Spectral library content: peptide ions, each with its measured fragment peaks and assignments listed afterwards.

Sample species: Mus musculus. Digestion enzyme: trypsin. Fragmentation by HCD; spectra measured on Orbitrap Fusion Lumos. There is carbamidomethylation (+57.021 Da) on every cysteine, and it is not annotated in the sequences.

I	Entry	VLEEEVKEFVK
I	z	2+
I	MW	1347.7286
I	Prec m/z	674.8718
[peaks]
- 1211.615 | 15
- 1136.592 | 78 <y9>
- 1118.572 | 13 <y9-H2O>
- 1103.572 | 11 <b9>
- 1088.588 | 15
- 1064.545 | 39
- 1007.546 | 47 <y8>
- 990.501 | 10
- 956.502 | 14 <b8>
- 891.427 | 12
- 878.479 | 37
- 877.453 | 11
- 749.451 | 21 <y6>
- 650.392 | 19 <y5>
- 625.342 | 62 <y10++>
- 600.294 | 10 <b5>
- 568.799 | 41 <y9++>
- 559.794 | 30 <y9-H2O++>
- 544.800 | 14
- 522.295 | 16 <y4>
- 504.281 | 30 <y8++>
- 491.180 | 14
- 393.252 | 12 <y3>
- 342.203 | 11 <b3>
- 285.136 | 27
- 259.093 | 9 <internal-EE>
- 257.140 | 20
- 246.182 | 12 <y2>
- 243.135 | 11 <internal-LE>
- 241.998 | 36
- 213.160 | 56 <b2>
- 210.026 | 39
- 185.165 | 100 <a2>
- 178.053 | 47
- 173.494 | 43
- 171.077 | 12
- 147.113 | 33 <y1>
- 130.086 | 12 <y1-NH3>
- 129.102 | 20 <y1-H2O>
- 120.081 | 14 <F immonium>
//
Probability: 99%

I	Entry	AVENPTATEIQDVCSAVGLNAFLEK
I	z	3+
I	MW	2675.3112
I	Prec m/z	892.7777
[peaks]
- 1308.675 | 14 <y12>
- 1269.606 | 9 <b12>
- 1148.629 | 11 <y11>
- 1061.599 | 9 <y10>
- 1026.516 | 8 <b10>
- 990.564 | 20 <y9>
- 913.423 | 11 <b9>
- 878.408 | 5
- 856.413 | 6
- 843.372 | 6
- 835.468 | 5
- 834.477 | 9 <y7>
- 784.387 | 9 <b8>
- 721.393 | 13 <y6>
- 696.356 | 7
- 685.342 | 7
- 683.338 | 13 <b7>
- 612.301 | 6 <b6>
- 607.349 | 6 <y5>
- 587.265 | 6
- 536.306 | 7 <y4>
- 500.260 | 100
- 437.265 | 5
- 415.281 | 10
- 414.198 | 10 <b4>
- 389.240 | 7 <y3>
- 357.175 | 7 <internal-IQD>
- 319.107 | 5 <internal-CSA>
- 301.095 | 8 <internal-CSA-H2O>
- 300.155 | 5 <b3>
- 276.155 | 6 <y2>
- 258.145 | 5 <y2-H2O>
- 244.092 | 12 <internal-EN>
- 210.025 | 5
- 173.502 | 33
- 173.483 | 14
- 171.112 | 13 <b2>
- 147.112 | 5 <y1>
- 143.117 | 10 <a2>
- 133.042 | 8 <C(cam) immonium>
//
Probability: 99%

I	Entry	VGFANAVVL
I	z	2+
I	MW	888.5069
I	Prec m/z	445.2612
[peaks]
- 659.351 | 3 <b7>
- 646.283 | 3
- 642.324 | 5 <b7-NH3>
- 614.328 | 5
- 589.748 | 6
- 560.285 | 7 <b6>
- 543.260 | 12 <b6-NH3>
- 515.262 | 10
- 508.219 | 4
- 489.248 | 4 <b5>
- 472.220 | 4 <b5-NH3>
- 461.216 | 4
- 458.241 | 3
- 441.212 | 3
- 429.089 | 4
- 413.219 | 4
- 396.189 | 4
- 385.221 | 3
- 360.027 | 3
- 359.029 | 100
- 356.194 | 3 <internal-ANAV>
- 347.228 | 3
- 342.998 | 4
- 341.018 | 15
- 339.167 | 3
- 324.986 | 4
- 311.171 | 4
- 257.123 | 3 <internal-ANA>
- 235.119 | 3
- 231.170 | 8 <y2>
- 225.043 | 7
- 186.086 | 3
- 178.053 | 3
- 173.492 | 21
- 173.128 | 3
- 167.055 | 14
- 149.044 | 7
- 147.112 | 2
- 132.101 | 16 <y1>
- 120.080 | 7 <F immonium>
//
Probability: 99%

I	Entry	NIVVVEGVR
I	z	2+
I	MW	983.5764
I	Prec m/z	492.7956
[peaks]
- 884.439 | 7
- 880.526 | 10
- 872.523 | 4
- 783.391 | 16
- 782.388 | 3
- 773.452 | 47
- 771.437 | 5
- 757.458 | 100 <y7>
- 674.383 | 30
- 670.305 | 16
- 669.302 | 9
- 658.388 | 53 <y6>
- 561.299 | 40
- 559.320 | 23 <y5>
- 524.293 | 5
- 507.243 | 4
- 506.238 | 4
- 504.278 | 5
- 460.251 | 8 <y4>
- 417.246 | 4
- 377.196 | 3
- 331.208 | 14 <y3>
- 327.202 | 13 <b3>
- 312.228 | 12
- 228.133 | 30 <b2>
- 213.159 | 39
- 204.134 | 6
- 201.122 | 4
- 200.139 | 86 <a2>
- 199.143 | 5 <internal-VV>
- 187.143 | 8
- 185.164 | 46
- 183.112 | 13
- 175.118 | 9 <y1>
- 173.128 | 8
- 171.148 | 5 <internal-VV-CO>
- 155.117 | 9
- 141.102 | 3
- 129.101 | 5
- 128.106 | 3
//
Probability: 99%